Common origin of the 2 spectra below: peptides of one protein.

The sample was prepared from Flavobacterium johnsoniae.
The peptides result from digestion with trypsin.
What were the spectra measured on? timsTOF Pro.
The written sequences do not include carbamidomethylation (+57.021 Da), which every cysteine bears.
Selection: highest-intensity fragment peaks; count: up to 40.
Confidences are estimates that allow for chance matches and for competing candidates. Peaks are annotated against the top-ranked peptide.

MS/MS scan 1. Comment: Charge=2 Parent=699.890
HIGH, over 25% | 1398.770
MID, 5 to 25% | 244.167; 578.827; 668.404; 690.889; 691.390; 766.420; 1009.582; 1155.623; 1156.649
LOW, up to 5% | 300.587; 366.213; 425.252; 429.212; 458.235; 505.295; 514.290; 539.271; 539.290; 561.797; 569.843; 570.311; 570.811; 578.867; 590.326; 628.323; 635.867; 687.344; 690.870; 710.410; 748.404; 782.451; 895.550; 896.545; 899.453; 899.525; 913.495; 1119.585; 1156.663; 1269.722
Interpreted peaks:
244.17	y2
668.40	y6
782.45	y7
895.55	y8
1009.58	y10
505.30	y10++
1156.65	y11
578.83	y11++
1269.72	y12
899.45	b9
514.29	b10++
1155.62	b11
570.31	y11-NH3++
429.21	b4-H2O
690.89	parent-H2O++
691.39	parent-NH3++
1398.77	parent
425.25	PAKQ internal
896.55	y8 isotope
Interpretation: EIFGGLNPAKQPK
ID confidence: 0.99
Runners-up: -

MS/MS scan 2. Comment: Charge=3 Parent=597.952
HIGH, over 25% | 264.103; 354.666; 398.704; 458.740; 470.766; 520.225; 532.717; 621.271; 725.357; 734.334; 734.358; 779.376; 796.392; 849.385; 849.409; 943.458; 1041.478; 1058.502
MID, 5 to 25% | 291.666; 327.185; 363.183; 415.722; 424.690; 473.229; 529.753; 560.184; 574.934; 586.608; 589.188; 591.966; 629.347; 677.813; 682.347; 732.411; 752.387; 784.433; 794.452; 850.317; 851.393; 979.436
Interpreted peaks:
520.23	y4
621.27	y5
734.36	y6
849.39	y7
734.33	y12++
725.36	b6
363.18	b6++
796.39	b7
398.70	b7++
943.46	b8
1058.50	b9
529.75	b9++
979.44	y8-NH3
354.67	b6-NH3++
779.38	b7-NH3
1041.48	b9-NH3
Interpretation: NPLREDAFDITDEEK
ID confidence: 0.99
Runners-up: -

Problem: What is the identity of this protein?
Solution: GTP cyclohydrolase 1 (folE, A5FHM7).

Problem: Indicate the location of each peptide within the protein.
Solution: NPLREDAFDITDEEK (22-36), EIFGGLNPAKQPK (74-86).

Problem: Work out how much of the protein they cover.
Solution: Out of 223 residues, 28; that is 13%.